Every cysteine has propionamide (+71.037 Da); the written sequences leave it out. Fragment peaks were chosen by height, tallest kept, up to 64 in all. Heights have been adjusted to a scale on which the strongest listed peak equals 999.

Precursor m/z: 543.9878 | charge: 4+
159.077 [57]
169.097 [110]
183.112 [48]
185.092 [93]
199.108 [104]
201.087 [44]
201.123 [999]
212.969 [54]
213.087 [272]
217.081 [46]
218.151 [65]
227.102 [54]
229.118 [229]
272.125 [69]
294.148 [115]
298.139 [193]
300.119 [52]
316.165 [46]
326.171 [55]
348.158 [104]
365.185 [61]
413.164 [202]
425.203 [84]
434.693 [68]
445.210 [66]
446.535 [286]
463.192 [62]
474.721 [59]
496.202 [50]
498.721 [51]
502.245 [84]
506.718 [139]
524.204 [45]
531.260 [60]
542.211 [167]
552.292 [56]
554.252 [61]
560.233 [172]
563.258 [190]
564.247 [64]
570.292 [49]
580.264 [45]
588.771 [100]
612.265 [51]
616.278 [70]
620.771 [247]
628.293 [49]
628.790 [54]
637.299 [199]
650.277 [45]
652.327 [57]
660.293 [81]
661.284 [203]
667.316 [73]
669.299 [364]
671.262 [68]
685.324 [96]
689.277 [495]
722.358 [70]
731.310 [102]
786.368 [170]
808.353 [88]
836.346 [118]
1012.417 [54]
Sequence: FPAEDEFPDLSGHN(deam)NHM(ox)AK, probability 75%; alternatively FPAEDEFPDLSGHNN(deam)HM(ox)AK, probability 20%
Protein: Creatine kinase B-type (CKB, Q5EA61)
Location: 14-32
Organism: Bos taurus
Precursor neutral mass: 2171.922 Da
Annotation for the leading candidate:
201.123  y2-NH3
689.277  b6
669.299  y12 2+
446.535  y12 3+
213.087  int(PD)
620.771  y11 2+
229.118  int(DL)
661.284  a6
413.164  int(PAED)
637.299  y12-CH4SO 2+
298.139  int(PAE)
563.258  y10 2+
560.233  b5
542.211  int(PAEDE)
506.718  y9 2+
836.346  b7
169.097  int(PA)
348.158  y3-NH3
731.310  y6
588.771  y11-CH4SO 2+
185.092  int(PD-CO)
808.353  a7
502.245  y4
660.293  y12-H2O 2+
667.316  y6-CH4SO
616.278  y5
671.262  b6-H2O
434.693  y7 2+
445.210  b4
218.151  y2
554.252  y10-H2O 2+
365.185  y3
531.260  y10-CH4SO 2+
552.292  y5-CH4SO
326.171  int(PDL)
1012.417  y9
612.265  y11-NH3 2+
316.165  b3
201.087  int(AE)

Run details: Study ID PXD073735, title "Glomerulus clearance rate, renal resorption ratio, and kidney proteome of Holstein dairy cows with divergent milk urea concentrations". Taxon: Bos taurus. Sample details: strain: German Holstein; material: kidney cortex and medulla; medium: total mixed ration, 15% crude protein. Proteins were proteolysed with trypsin. The data come from Q Exactive HF.